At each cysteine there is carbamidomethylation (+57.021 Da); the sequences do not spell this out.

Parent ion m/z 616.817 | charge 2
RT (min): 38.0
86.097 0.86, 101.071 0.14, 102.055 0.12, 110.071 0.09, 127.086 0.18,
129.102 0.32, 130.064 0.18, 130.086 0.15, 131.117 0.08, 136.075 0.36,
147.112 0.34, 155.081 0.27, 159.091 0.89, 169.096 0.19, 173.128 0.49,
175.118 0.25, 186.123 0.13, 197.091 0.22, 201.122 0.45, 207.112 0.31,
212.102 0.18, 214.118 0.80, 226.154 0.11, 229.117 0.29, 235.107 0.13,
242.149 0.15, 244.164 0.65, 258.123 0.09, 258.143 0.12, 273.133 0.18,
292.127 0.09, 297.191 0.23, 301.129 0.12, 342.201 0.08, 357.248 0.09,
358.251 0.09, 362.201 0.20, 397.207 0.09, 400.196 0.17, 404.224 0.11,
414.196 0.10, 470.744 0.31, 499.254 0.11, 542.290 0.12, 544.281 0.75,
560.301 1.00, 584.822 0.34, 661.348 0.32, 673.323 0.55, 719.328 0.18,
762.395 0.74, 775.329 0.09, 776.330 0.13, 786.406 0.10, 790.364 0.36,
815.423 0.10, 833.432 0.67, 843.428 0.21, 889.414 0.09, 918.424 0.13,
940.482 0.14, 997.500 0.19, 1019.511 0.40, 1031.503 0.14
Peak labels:
| m/z | ion |
|---|---|
| 147.112 | y1 +K |
| 362.201 | y3 +SQ |
| 560.301 | y5 +PT |
| 661.348 | y6 +T |
| 762.395 | y7 +T |
| 833.432 | y8 +A |
| 1019.511 | y9 +W |
| 214.118 | b2 +VN |
| 400.196 | b3 +W |
| 673.323 | b6 +ATT |
| 129.102 | y1-18 |
| 130.086 | y1-17 |
| 258.143 | y2-17 |
| 542.290 | y5-18 |
| 815.423 | y8-18 |
| 197.091 | b2-17 |
| 186.123 | a2 |
| 258.123 | WA internal |
| 273.133 | NW-28 internal |
| 301.129 | NW internal |
| 414.196 | PTSQ internal |
| 101.071 | immonium Q |
| 159.091 | immonium W |
ID: VNWATTPTSQK - 99%
Modifications: none | Formula: C54H85N15O18 | Theoretical neutral mass: 1231.6197 Da | Cleavages seen: 7 of 10 | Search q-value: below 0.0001 | Residues whose order the peaks leave open: V1-N2, P7-T8, S9-Q10

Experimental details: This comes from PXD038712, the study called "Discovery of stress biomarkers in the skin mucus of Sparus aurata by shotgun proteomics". The sample was sourced from Sparus aurata. Recorded for this sample: material: skin mucus; treatment: hypoxia. The protease used was trypsin. These spectra were measured on Q Exactive.